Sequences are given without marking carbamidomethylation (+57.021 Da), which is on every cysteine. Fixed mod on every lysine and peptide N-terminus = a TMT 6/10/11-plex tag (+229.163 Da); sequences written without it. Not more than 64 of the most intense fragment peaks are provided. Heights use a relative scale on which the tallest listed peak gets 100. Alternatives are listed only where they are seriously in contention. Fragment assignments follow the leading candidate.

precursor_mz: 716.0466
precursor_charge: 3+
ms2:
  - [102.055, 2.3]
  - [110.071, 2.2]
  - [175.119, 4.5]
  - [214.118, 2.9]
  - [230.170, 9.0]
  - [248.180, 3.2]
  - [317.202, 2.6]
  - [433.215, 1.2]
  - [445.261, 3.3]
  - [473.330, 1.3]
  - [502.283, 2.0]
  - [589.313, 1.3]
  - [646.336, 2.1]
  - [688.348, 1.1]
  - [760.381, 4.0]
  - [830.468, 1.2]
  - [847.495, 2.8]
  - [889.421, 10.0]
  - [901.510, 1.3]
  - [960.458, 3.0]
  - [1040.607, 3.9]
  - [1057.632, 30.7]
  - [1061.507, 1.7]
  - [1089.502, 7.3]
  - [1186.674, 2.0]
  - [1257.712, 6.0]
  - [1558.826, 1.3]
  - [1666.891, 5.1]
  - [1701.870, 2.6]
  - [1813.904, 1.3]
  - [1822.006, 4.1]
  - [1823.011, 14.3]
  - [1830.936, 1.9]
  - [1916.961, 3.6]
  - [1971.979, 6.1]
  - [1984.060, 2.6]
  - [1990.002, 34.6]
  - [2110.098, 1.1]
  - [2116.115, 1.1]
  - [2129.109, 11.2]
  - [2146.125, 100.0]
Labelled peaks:
175.12 → y1 +R
433.22 → y4 +GNS
847.50 → y6 +GK
1057.63 → y8 +PL
1186.67 → y9 +E
1257.71 → y10 +A
1701.87 → y15
317.20 → b1 +S
445.26 → b2 +Q
502.28 → b3 +G
589.31 → b4 +S
646.34 → b5 +G
760.38 → b6 +N
889.42 → b7 +E
960.46 → b8 +A
1089.50 → b9 +E
830.47 → y6-NH3
1040.61 → y8-NH3
1061.51 → a9
2146.13 → precursor
102.06 → immonium E
230.17 → tag ion
Candidate peptides:
1. SQGSGNEAEPLGKGNSR 0.99
Explained intensity: 67% | Backbone bonds with an ion: 12 of 16 | From protein: SPATS2-like protein (SPATS2L, Q9NUQ6) | Organism: Homo sapiens | Precursor neutral mass: 2145.118 Da

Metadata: Source species: Homo sapiens. Sample conditions: material: esophageal biopsy; multiplexed: Barrett's esophagus, paired adjacent normal and non-Barrett's control biopsies. Cleavage enzyme: trypsin. For these measurements the instrument was Q Exactive HF-X. Note that fragments of known charge are reported as if singly charged.